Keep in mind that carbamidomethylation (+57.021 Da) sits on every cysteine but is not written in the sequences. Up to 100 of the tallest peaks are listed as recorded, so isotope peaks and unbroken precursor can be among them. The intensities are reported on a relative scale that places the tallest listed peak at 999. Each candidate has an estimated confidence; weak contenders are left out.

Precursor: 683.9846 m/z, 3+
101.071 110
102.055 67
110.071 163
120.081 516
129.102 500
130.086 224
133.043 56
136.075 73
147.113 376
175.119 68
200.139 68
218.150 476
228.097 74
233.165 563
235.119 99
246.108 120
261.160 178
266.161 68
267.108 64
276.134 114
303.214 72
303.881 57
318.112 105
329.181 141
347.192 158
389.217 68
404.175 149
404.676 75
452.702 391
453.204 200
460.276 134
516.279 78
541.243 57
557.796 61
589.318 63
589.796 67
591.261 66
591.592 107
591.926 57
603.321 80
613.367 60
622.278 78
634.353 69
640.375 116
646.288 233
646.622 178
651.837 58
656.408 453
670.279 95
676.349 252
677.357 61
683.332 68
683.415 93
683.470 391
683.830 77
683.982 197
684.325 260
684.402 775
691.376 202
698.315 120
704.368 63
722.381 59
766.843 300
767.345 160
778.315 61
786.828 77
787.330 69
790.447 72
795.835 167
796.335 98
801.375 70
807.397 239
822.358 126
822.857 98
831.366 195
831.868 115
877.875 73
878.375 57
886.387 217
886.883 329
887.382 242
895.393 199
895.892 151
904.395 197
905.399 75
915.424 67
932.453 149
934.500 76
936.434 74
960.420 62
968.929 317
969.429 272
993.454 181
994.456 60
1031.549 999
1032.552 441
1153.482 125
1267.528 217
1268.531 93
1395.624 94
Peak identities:
  147.113 y1
  218.150 y2
  347.192 y3
  460.276 y4
  589.318 y5
  676.349 y6
  807.397 y7
  936.434 y8
  993.454 y9
  1153.482 y10
  1267.528 y11
  1395.624 y12
  698.315 y12^2
  766.843 y13^2
  831.366 y14^2
  895.393 y15^2
  968.929 y16^2
  646.288 y16^3
  261.160 b2
  389.217 b3
  622.278 b10^2
  795.835 b13^2
  129.102 y1-18
  130.086 y1-17
  200.139 y2-18
  329.181 y3-18
  822.358 y14-18^2
  886.387 y15-18^2
  886.883 y15-17^2
  960.420 y16-17^2
  786.828 b13-18^2
  233.165 a2
  683.982 prec^3
  266.161 internal HK
  267.108 internal EH
  276.134 internal FQ
  318.112 internal GEM
  101.071 immonium Q
  102.055 immonium E
  110.071 immonium H
  120.081 immonium F
  133.043 immonium C(cam)
  646.622 y16^3 isotope
  677.357 y6 isotope
  767.345 y13^2 isotope
  787.330 b13-18^2 isotope
  796.335 b13^2 isotope
  822.857 y14-18^2 isotope
  831.868 y14^2 isotope
  887.382 y15-17^2 isotope
  895.892 y15^2 isotope
  969.429 y16^2 isotope
  994.456 y9 isotope
  1268.531 y11 isotope
Putative IDs:
* IFQEHKNCGEMSEIEAK (prob. 99%)
Modifications: only the fixed ones
Chemical formula: C86H136N24O30S2
Monoisotopic mass: 2048.9296 Da
Precursor error: +1.2 ppm
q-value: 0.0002
Protein: Talin-2 (TLN2, Q9Y4G6)
Position in protein: 282-298
Taxon: Homo sapiens
Neutral mass: 2048.932 Da
Probable second peptide in the scan: STM[+15.9949]PGSVGPQVYK, 2+, precursor 683.84. Ions: y5 634.353, y6 691.376, y7 790.447, y9 934.500, y10 1031.549

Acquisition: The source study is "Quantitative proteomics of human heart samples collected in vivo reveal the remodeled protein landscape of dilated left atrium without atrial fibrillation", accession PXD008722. organism=Homo sapiens. Tissue homogenized, TCA precipitated, reduced/alkylated, Lys-C/trypsin in-solution digest, C18 SepPak desalting, high-pH reversed-phase prefractionation into 12 fractions; nano-LC C18 1 h gradient, Q Exactive HF, positive ESI, data-dependent Top12 HCD. Protease: trypsin. Precursor fragmentation: HCD.